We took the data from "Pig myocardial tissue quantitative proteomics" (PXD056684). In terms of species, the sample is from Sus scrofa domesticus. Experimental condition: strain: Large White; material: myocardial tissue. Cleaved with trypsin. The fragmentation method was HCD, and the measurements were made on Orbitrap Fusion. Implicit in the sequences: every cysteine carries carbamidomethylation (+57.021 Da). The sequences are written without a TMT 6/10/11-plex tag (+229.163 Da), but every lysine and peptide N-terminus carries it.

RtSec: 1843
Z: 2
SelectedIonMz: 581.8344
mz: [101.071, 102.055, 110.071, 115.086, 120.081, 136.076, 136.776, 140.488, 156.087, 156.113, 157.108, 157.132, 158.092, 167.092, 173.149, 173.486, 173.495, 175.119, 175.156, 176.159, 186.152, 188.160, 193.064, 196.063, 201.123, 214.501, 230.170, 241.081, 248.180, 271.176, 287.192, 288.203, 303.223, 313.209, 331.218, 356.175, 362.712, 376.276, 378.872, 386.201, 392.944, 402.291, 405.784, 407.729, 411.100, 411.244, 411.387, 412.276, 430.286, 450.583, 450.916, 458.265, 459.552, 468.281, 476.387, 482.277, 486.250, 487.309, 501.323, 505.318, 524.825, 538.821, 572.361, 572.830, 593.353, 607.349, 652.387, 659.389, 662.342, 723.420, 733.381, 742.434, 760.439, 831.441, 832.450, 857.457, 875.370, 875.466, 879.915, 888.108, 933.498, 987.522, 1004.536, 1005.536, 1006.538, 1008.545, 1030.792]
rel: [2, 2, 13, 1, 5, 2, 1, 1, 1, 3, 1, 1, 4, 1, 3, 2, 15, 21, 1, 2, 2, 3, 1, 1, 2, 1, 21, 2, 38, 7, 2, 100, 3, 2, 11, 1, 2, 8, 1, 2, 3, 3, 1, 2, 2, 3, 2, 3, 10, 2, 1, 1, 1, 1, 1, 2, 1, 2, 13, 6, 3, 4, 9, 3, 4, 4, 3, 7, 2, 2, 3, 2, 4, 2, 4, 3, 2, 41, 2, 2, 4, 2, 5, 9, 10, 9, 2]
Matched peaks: y1 175.119; y2 288.203; y6 662.342; y7 733.381; y8 832.450; b1 331.218; b2 430.286; b3 501.323; b4 572.361; b5 659.389; b6 760.439; b7 875.466; y1-H2O 157.108; y1-NH3 158.092; y2-NH3 271.176; y3-NH3 386.201; b2-H2O 412.276; b6-H2O 742.434; b7-H2O 857.457; a1 303.223; a2 402.291; precursor-H2O²⁺ 572.830; tag ion 230.170
Proposed sequence: TVAASTDIR
ID confidence: 99%
Runners-up: n/a
Mods: only the fixed ones | Formula: C46[13C]4H88N13[15N]O17 | Theoretical neutral mass: 1161.6556 Da | Stretches of unproven order: none